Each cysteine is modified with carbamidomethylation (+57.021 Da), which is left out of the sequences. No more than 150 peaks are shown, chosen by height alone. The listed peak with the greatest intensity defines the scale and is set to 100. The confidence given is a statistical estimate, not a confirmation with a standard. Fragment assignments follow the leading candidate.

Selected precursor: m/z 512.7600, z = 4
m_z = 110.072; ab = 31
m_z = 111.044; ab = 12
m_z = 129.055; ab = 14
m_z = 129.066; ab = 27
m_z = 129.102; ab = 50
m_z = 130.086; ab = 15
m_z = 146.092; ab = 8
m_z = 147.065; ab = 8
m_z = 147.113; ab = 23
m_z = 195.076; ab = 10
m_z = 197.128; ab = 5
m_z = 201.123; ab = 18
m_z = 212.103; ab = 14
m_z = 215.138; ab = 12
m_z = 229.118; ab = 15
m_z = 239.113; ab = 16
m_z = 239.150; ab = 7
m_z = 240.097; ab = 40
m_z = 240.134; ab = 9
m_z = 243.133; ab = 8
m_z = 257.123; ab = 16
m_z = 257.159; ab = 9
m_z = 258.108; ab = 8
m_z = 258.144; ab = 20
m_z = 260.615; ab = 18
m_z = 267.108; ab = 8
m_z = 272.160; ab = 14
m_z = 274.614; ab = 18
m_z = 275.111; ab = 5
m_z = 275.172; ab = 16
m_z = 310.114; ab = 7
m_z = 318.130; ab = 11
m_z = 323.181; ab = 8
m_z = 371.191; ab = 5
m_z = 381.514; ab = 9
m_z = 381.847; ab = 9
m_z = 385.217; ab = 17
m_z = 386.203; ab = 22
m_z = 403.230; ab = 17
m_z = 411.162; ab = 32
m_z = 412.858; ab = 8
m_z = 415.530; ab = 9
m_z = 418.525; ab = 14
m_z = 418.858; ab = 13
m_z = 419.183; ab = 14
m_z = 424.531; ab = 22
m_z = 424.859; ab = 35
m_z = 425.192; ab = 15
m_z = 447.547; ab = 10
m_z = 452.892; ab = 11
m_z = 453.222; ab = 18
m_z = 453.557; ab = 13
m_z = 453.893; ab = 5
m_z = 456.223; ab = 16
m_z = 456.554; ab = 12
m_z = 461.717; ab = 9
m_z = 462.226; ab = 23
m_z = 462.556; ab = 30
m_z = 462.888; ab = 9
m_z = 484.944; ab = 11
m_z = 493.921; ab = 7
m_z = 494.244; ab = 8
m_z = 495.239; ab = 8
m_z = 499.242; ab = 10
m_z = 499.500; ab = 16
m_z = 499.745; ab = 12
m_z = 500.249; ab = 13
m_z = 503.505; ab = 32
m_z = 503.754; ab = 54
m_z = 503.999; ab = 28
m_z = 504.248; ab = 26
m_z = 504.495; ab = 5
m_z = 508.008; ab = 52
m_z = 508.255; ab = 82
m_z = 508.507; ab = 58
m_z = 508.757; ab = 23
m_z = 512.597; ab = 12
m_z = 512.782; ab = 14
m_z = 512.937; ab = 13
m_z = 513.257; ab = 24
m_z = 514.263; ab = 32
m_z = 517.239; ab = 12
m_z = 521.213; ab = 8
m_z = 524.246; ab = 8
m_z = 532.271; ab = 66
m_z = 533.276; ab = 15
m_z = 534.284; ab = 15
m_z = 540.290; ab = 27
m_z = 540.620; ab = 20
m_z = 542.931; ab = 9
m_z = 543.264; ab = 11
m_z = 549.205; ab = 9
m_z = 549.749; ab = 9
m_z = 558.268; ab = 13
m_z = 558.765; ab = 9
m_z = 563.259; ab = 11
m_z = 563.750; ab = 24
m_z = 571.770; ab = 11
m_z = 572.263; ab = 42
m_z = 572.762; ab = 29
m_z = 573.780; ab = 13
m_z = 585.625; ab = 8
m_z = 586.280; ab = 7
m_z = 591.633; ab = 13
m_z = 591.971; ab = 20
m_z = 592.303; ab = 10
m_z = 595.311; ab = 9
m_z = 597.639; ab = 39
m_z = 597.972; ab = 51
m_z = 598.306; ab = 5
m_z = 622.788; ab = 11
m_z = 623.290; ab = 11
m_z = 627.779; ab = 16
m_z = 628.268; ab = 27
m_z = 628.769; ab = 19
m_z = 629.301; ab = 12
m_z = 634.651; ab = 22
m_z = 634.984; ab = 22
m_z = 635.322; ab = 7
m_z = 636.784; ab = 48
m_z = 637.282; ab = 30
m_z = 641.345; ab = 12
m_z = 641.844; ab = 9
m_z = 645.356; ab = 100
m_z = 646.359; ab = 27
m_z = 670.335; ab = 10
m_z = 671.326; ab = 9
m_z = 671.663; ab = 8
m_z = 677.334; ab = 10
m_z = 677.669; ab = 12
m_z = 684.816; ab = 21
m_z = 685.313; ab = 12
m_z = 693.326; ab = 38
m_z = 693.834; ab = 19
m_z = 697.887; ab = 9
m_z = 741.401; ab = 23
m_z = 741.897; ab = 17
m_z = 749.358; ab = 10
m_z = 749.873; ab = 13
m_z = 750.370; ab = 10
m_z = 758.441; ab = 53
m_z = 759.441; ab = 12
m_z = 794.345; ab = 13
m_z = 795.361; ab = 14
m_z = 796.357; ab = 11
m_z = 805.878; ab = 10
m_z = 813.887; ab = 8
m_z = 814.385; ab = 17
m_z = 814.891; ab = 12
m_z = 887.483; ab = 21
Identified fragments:
mz,ion
147.11,y1
275.17,y2
403.23,y3
532.27,y4
645.36,y5
323.18,y5^2
758.44,y6
887.48,y7
641.35,y10^2
697.89,y11^2
741.40,y12^2
540.29,y13^3
597.64,y15^3
257.12,b2
129.10,y1-H2O
130.09,y1-NH3
257.16,y2-H2O
258.14,y2-NH3
385.22,y3-H2O
386.20,y3-NH3
514.26,y4-H2O
239.11,b2-H2O
240.10,b2-NH3
411.16,b4-H2O
549.21,b5-NH3
274.61,b5-H2O^2
318.13,b6-H2O^2
571.77,b10-H2O^2
572.26,b10-NH3^2
636.78,b11-NH3^2
693.33,b12-NH3^2
749.87,b13-NH3^2
814.39,b14-NH3^2
508.01,precursor-H2O^4
508.26,precursor-NH3^4
201.12,internal SL
215.14,internal EL-CO
243.13,internal EL
258.11,internal EQ
267.11,internal EH
310.11,internal GDH
371.19,internal LEQ
524.25,internal KEHE
110.07,imm H
508.51,precursor-NH3^4 iso1
508.76,precursor-NH3^4 iso2
533.28,y4 iso1
540.62,y13^3 iso1
572.76,b10-NH3^2 iso1
597.97,y15^3 iso1
598.31,y15^3 iso2
637.28,b11-NH3^2 iso1
641.84,y10^2 iso1
646.36,y5 iso1
741.90,y12^2 iso1
750.37,b13-NH3^2 iso1
759.44,y6 iso1
814.89,b14-NH3^2 iso1
Likeliest peptide: QQGDHSLKEHELLEQQK picked at isotope +1
Confidence: fairly confident, 90%
Formula: C86H139N27O31
Matched intensity: 53%
Protein: Splicing factor 3B subunit 2 (SF3B2, Q13435)
Measured neutral mass: 2047.011 Da (M+1 peak)

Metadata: The sample was obtained from Homo sapiens. Digest: trypsin. The fragments were produced by HCD.